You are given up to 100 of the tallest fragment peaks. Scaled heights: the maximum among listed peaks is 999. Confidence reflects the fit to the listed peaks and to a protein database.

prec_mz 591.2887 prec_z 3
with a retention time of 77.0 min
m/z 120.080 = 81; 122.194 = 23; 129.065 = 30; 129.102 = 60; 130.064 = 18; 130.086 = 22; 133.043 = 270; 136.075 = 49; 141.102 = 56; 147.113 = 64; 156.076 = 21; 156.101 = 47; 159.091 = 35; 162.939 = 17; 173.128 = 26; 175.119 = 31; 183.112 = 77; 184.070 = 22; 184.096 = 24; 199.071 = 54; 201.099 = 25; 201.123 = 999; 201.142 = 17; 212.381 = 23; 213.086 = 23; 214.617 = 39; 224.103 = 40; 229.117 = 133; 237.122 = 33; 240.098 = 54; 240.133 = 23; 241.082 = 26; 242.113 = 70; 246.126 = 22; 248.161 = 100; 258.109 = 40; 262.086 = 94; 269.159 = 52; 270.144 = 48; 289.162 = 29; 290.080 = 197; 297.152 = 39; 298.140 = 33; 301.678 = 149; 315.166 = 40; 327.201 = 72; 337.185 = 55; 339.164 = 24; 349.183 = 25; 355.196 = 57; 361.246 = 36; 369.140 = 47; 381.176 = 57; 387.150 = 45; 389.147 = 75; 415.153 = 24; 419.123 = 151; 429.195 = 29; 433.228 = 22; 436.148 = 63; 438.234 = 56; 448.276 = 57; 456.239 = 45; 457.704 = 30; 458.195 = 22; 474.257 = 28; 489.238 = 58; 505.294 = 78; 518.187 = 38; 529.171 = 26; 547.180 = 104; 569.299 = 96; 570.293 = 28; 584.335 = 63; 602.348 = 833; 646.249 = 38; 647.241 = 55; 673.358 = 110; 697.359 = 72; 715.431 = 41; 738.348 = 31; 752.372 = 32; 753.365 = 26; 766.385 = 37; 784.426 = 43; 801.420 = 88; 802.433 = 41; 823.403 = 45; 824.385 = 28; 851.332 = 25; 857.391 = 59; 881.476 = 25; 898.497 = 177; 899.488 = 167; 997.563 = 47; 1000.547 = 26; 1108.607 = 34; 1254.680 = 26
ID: DIC[Carbamidomethyl]EEQVNS[Dehydrated]LPGSITK, probability 90%
PTMs: carbamidomethylation on C3 and dehydration on S9
Formula: C74H122N20O28S
Matched intensity: 64%
From protein: Complement C3 (C3, P01024)
Neutral mass: 1770.844 Da
Residues whose order the peaks leave open: D1-I2, N8-S9
Explained peaks: [(129.10, "y1-H2O"), (130.09, "y1-NH3"), (133.04, "imm. C(cam)"), (147.11, "y1"), (156.08, "NS[Dehydrated]-CO internal"), (183.11, "S[Dehydrated]L internal"), (184.07, "NS[Dehydrated] internal"), (201.12, "a2"), (224.10, "PGS-H2O internal"), (229.12, "b2"), (240.10, "EQ-H2O internal"), (242.11, "PGS internal"), (248.16, "y2"), (258.11, "EQ internal"), (262.09, "C[Carbamidomethyl]E-CO internal"), (290.08, "C[Carbamidomethyl]E internal"), (297.15, "NS[Dehydrated]L internal"), (301.68, "y6++"), (337.19, "S[Dehydrated]LPG internal"), (355.20, "LPGS internal"), (361.25, "y3"), (369.14, "EEQ-H2O internal"), (387.15, "EEQ internal"), (389.15, "b3"), (419.12, "C[Carbamidomethyl]EE internal"), (448.28, "y4"), (505.29, "y5"), (518.19, "b4"), (547.18, "C[Carbamidomethyl]EEQ internal"), (584.34, "y6-H2O"), (602.35, "y6"), (647.24, "b5"), (715.43, "y7"), (881.48, "y9-NH3"), (898.50, "y9"), (997.56, "y10"), (1108.61, "y11-NH3"), (1254.68, "y12")]

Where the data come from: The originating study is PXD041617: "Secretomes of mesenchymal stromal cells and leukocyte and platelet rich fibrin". Organism of origin: Homo sapiens. Conditioned media (48 h supplement-free culture or L-PRF), 3 kDa ultrafiltration, BCA assay, 10 µg protein trypsin digested; 0.5 µg peptides on Ultimate 3000 nano-LC with Orbitrap Exploris 480, label-free quantitation. Recorded for this sample: material: L-PRF conditioned medium; extract: conditioned medium, 3 kDa ultrafiltration. For digestion, trypsin was used. Fragmented by HCD.